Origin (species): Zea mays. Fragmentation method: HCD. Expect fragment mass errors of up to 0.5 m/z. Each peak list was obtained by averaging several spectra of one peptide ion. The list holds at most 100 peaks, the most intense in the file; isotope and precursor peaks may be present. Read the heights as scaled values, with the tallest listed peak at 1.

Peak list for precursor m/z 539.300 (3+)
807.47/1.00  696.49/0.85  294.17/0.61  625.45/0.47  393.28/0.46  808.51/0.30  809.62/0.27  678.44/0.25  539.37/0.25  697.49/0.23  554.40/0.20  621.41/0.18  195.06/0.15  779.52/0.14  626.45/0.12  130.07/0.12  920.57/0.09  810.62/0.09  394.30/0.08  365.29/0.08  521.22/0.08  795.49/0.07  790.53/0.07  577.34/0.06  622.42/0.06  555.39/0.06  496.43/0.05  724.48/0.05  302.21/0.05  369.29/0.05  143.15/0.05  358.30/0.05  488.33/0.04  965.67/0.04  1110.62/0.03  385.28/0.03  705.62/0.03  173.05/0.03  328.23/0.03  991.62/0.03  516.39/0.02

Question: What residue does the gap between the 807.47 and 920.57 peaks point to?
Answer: The distance between the peaks is 113.10, which fits the residue mass of leucine or isoleucine (L/I), 113.08.

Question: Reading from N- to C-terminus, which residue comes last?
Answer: Residue: lysine (K).

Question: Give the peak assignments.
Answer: 807.47 b8 | 696.49 y6 | 294.17 y2 or b3 | 625.45 y5 | 393.28 b4 | 808.51 b8 iso1 | 678.44 b7 | 697.49 y6 iso1 | 554.40 y4 | 621.41 b6 | 195.06 b2 | 626.45 y5 iso1 | 130.07 y1-NH3 | 920.57 b9 | 394.30 b4 iso1 | 365.29 a4 | 622.42 b6 iso1 | 555.39 y4 iso1 | 496.43 b10++ | 488.33 b5-H2O | 1110.62 y10 | 991.62 b10

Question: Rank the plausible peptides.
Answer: HGVVLDGEIAALFFK, confident

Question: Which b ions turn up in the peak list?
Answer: b2, b4, b6, b7, b8, b9 and b10.

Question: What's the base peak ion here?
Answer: Assignment for m/z 807.47: b8, i.e. the first 8 residues (HGVVLDGE), charge 1+.

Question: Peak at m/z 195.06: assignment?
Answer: The ion at m/z 195.06 is b2, corresponding to the first 2 residues (HG), charge 1+.

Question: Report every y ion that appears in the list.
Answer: y4, y5, y6 and y10.